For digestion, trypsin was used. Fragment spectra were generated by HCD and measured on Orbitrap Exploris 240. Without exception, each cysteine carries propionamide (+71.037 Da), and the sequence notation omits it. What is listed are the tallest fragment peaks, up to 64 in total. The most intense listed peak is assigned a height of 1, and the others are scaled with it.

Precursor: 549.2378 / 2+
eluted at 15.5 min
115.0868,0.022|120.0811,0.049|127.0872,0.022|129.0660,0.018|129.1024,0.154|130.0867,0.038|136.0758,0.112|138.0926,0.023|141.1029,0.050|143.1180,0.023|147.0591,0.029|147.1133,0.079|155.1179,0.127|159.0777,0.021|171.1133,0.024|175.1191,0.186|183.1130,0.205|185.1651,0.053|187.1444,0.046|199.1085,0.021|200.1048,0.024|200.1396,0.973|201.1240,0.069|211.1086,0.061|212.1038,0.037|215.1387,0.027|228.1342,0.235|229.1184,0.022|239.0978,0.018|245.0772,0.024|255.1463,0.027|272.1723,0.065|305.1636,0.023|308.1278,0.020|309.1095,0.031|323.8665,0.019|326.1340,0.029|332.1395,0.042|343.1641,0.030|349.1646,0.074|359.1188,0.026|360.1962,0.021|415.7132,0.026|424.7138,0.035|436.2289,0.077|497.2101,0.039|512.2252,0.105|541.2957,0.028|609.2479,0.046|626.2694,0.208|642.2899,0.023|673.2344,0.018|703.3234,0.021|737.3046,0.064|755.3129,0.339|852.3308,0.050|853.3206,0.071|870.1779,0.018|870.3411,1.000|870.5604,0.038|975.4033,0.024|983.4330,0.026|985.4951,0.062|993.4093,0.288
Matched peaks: 870.3411 is y6; 200.1396 is a2; 755.3129 is y5; 228.1342 is b2; 626.2694 is y4; 175.1191 is y1; 136.0758 is imm(Y); 512.2252 is y3; 349.1646 is y2; 853.3206 is y6-17; 201.1240 is LD-28 internal; 737.3046 is y5-18; 211.1086 is b2-17; 852.3308 is y6-18; 609.2479 is y4-17; 332.1395 is y2-17; 343.1641 is b3; 326.1340 is b3-17; 359.1188 is DEN internal; 983.4330 is y7; 245.0772 is DE internal; 229.1184 is LD internal
Proposed sequence: NLDENYCR 99%
Modifications: only the fixed ones | Chemical formula: C44H68N14O17S | Theoretical neutral mass: 1096.4608 Da | Precursor mass error: +0.3 ppm | Intensity explained: 65% | Bonds covered: 7 of 7